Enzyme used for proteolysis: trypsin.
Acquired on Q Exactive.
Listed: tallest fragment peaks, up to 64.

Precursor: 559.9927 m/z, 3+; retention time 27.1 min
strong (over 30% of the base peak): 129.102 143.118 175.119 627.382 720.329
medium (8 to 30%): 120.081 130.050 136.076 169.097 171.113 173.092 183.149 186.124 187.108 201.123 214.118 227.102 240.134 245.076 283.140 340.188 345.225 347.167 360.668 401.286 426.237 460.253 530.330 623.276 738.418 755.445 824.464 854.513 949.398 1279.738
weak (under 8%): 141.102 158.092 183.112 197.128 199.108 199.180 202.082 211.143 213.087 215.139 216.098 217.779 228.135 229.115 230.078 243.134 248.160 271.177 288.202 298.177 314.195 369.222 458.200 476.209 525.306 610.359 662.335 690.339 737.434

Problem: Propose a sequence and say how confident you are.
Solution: VNGKPLSQVQPEILR
P(correct): 99%
Alternatives: none

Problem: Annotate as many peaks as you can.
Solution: 175.119 y1, 288.202 y2, 401.286 y3, 530.330 y4, 627.382 y5, 314.195 y5++, 755.445 y6, 854.513 y7, 1279.738 y11, 214.118 b2, 824.464 b8, 158.092 y1-NH3, 271.177 y2-NH3, 610.359 y5-NH3, 737.434 y6-H2O, 738.418 y6-NH3, 369.222 y6-H2O++, 240.134 b5-NH3++, 340.188 b7-NH3++, 186.124 a2, 298.177 internal PLS, 426.237 internal PLSQ, 525.306 internal PLSQV

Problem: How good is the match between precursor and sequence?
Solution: Taking 559.9931 as the calculated m/z, the error equals -0.6 ppm.

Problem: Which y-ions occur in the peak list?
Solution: y1, y2, y3, y4, y5, y6, y7 and y11.

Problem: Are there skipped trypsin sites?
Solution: None.

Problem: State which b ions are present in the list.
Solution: b2 and b8.